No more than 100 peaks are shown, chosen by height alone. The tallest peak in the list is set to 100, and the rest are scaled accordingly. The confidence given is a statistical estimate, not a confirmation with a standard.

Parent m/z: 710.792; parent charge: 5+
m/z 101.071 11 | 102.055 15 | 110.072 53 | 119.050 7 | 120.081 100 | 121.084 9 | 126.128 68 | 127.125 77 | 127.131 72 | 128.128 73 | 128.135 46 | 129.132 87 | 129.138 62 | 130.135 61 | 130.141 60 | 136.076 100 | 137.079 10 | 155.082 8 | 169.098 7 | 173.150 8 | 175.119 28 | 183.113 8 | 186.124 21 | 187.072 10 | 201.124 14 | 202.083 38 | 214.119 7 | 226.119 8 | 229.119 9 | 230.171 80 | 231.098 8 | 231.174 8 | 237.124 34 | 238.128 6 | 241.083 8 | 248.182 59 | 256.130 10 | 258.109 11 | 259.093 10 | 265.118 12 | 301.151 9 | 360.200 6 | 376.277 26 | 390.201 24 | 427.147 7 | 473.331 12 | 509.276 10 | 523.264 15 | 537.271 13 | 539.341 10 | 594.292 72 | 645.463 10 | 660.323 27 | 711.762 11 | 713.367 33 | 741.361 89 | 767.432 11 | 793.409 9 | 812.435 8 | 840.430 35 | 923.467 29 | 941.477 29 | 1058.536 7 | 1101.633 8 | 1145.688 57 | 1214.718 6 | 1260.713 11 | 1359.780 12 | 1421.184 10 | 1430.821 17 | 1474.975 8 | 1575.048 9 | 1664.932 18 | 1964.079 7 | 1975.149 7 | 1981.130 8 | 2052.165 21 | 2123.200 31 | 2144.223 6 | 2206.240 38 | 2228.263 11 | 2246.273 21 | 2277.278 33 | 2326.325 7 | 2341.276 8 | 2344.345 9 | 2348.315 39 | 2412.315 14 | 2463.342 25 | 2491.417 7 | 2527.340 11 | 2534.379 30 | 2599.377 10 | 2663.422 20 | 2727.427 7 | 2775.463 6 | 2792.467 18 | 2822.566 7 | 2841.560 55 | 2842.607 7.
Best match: (tmt)-EK(tmt)QQELVQK(tmt)EESTVFSQAIHYANR (prob. 90%)
Mods: a TMT 6/10/11-plex tag on the N-terminus, a TMT 6/10/11-plex tag on K2 and a TMT 6/10/11-plex tag on K9; Elemental formula: C148[13C]12H256N39[15N]3O48; Calculated monoisotopic mass: 3548.9196 Da; Bond coverage: 9 of 23; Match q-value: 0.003; Protein: Myotubularin-related protein 5 (SBF1, O95248); Protein positions: 741-764; Neutral mass: 3548.924 Da; Order not fixed by the main ion series: E1-E5, V7-S12, T13-V14, S16-I19, A22-N23
Assigned peaks: 101.071 is immonium Q | 102.055 is immonium E | 110.072 is immonium H | 120.081 is immonium F | 121.084 is immonium F iso1 | 126.128 is reporter | 127.125 is reporter | 127.131 is reporter | 128.128 is reporter | 128.135 is reporter | 129.132 is reporter | 129.138 is reporter | 130.135 is reporter | 130.141 is reporter | 136.076 is immonium Y | 137.079 is immonium Y iso1 | 175.119 is y1 | 230.171 is cleaved tag | 231.174 is cleaved tag iso1 | 360.200 is y3 | 523.264 is y4 | 660.323 is y5 | 1101.633 is b5 | 1214.718 is b6 | 2144.223 is b12 | 2228.263 is b13-NH3 | 2326.325 is b14-H2O | 2344.345 is b14 | 2491.417 is b15

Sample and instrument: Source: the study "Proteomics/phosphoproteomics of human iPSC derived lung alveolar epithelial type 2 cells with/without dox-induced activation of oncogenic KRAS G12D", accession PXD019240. The sample originates from Homo sapiens. Experimental condition: strain: iPSC line with NKX2-1 GFP and SFTPC tdTomato reporters; material: iPSC-derived alveolar epithelial type 2 cells; genotype: doxycycline-inducible KRAS G12D in AAVS1; extract: whole proteome; tmt mix: doxycycline vs vehicle. Enzyme used for proteolysis: trypsin. The experiment used Q Exactive HF-X as its mass spectrometer. Processing: isotope clusters collapsed and converted to charge 1; other peaks left as measured.